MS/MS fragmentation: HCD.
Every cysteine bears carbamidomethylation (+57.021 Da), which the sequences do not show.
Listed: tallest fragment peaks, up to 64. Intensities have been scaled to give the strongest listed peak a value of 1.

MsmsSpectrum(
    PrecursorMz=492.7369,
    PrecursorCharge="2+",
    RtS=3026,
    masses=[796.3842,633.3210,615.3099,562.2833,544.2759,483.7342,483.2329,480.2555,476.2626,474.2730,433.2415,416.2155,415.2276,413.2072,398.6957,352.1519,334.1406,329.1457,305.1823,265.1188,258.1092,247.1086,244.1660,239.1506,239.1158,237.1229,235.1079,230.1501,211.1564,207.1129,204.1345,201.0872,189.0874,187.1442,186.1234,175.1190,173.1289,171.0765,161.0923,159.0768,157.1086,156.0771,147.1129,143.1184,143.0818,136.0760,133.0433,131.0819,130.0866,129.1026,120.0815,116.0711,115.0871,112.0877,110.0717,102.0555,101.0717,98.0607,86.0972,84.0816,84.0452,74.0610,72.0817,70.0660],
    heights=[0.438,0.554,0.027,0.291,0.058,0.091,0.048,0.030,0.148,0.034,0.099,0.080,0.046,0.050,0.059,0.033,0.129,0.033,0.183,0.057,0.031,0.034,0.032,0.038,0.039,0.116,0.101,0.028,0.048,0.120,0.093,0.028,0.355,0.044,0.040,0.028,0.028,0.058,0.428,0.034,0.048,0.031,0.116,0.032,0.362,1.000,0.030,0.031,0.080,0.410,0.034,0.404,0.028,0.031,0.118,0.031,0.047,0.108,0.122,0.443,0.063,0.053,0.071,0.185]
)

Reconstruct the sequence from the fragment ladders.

From precursor m/z 492.7369 and charge 2+, the neutral mass comes to 983.459 Da.

y series from the C-terminal end, starting value H2O + H+ (19.018):
y1 147.1129: +128.0951 = K
y2 204.1345: +57.0216 = G
y3 305.1823: +101.0478 = T
y4 433.2415: +128.0592 = Q
y5 562.2833: +129.0418 = E
y6 633.3210: +71.0377 = A
y7 796.3842: +163.0632 = Y
Spacing between the final y ion and MH+: 188.08 = maybe S + T; order not shown

Reading the b ions from the N-terminus, with a proton (1.007) as the start:
b2 189.0874: +188.0801 = maybe G + M, or S + T; order not shown
b3 352.1519: +163.0645 = Y

So far the sequence reads <188.0801>YAEQTGK, with masses in place of the unread parts.

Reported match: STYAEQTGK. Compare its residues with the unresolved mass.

ST weighs 188.080, for the gap of 188.0801.
The peptide's calculated mass is 983.456 Da.

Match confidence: 99%
Peak labels:
imm T	74.0610
imm E-H2O	84.0452
imm K-NH3	84.0816
imm Q	101.0717
imm E	102.0555
y1-H2O+	129.1026
y1-NH3+	130.0866
internal TG-CO	131.0819
imm Y	136.0760
y1+	147.1129
internal TG	159.0768
a2+	161.0923
b2-H2O+	171.0765
y2-H2O+	186.1234
b2+	189.0874
internal AE	201.0872
y2+	204.1345
internal YA-CO	207.1129
internal YA	235.1079
internal TY-CO	237.1229
internal TY-H2O	247.1086
internal EQ	258.1092
internal TY	265.1188
y3+	305.1823
internal AEQ	329.1457
b3-H2O+	334.1406
b3+	352.1519
y7++	398.6957
y4-H2O+	415.2276
y4-NH3+	416.2155
y4+	433.2415
precursor-H2O++	483.7342
y5-H2O+	544.2759
y5+	562.2833
y6-H2O+	615.3099
y6+	633.3210
y7+	796.3842